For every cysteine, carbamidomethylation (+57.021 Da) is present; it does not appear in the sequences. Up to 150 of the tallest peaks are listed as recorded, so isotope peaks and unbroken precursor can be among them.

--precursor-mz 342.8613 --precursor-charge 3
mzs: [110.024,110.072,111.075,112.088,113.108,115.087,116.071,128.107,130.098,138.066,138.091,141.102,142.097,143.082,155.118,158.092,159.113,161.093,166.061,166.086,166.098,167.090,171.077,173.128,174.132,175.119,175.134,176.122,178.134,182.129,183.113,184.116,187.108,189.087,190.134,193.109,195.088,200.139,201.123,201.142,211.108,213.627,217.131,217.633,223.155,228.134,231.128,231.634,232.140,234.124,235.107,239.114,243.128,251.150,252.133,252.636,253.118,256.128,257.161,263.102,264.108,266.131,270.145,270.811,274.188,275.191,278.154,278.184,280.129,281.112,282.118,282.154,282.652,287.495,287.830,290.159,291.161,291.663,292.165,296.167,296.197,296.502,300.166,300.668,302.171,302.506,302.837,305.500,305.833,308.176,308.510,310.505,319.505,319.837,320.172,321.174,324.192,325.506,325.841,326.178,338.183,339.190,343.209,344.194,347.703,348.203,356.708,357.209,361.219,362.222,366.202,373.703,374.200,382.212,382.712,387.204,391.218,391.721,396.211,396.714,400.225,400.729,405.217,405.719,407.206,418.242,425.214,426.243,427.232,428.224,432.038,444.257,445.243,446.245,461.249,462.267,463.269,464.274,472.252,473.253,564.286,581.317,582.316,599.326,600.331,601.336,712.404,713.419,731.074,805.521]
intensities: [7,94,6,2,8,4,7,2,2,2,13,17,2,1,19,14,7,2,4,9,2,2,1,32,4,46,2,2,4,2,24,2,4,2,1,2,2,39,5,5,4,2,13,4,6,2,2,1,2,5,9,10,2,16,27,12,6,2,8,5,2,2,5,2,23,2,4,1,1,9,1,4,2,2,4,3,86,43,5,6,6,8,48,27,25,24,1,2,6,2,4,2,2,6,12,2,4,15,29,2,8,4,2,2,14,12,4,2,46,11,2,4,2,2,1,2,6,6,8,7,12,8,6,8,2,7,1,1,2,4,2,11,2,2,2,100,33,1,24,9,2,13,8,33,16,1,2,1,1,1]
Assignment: NLSLHTSVR
Confidence in the match: high, 99%
Calculated monoisotopic mass: 1025.5618 Da
Precursor error: +0.3 ppm
Explained intensity: 65%
Bonds covered: 7 of 8
Taxon: Homo sapiens
Marked peaks: 175.119 y_1+, 274.188 y_2+, 361.219 y_3+, 462.267 y_4+, 231.634 y_4++, 599.326 y_5+, 300.166 y_5++, 712.404 y_6+, 356.708 y_6++, 400.225 y_7++, 228.134 b_2+, 158.092 y_1-NH3+, 257.161 y_2-NH3+, 343.209 y_3-H2O+, 444.257 y_4-H2O+, 445.243 y_4-NH3+, 581.317 y_5-H2O+, 291.161 y_5-H2O++, 347.703 y_6-H2O++, 391.218 y_7-H2O++, 211.108 b_2-NH3+, 200.139 a_2+, 159.113 int SV-CO, 161.093 int TS-CO, 171.077 int TS-H2O, 173.128 int LS-CO, 183.113 int LS-H2O, 187.108 int SV, 189.087 int TS, 201.123 int LS, 223.155 int LH-CO, 239.114 int HT, 251.150 int LH, 320.172 int SLH-H2O, 338.183 int SLH, 425.214 int HTSV, 110.072 imm. H, 112.088 imm. R-NH3, 111.075 imm. H iso1, 174.132 int LS-CO iso1, 176.122 y_1+ iso1, 184.116 int LS-H2O iso1, 201.142 a_2+ iso1, 275.191 y_2+ iso1, 291.663 y_5-H2O++ iso1, 292.165 y_5-H2O++ iso2, 300.668 y_5++ iso1, 321.174 int SLH-H2O iso1, 348.203 y_6-H2O++ iso1, 357.209 y_6++ iso1, 362.222 y_3+ iso1, 391.721 y_7-H2O++ iso1, 400.729 y_7++ iso1, 463.269 y_4+ iso1, 464.274 y_4+ iso2, 582.316 y_5-H2O+ iso1, 600.331 y_5+ iso1, 601.336 y_5+ iso2

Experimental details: Species of origin: Homo sapiens. Digestion protease: trypsin. Fragmentation type: HCD.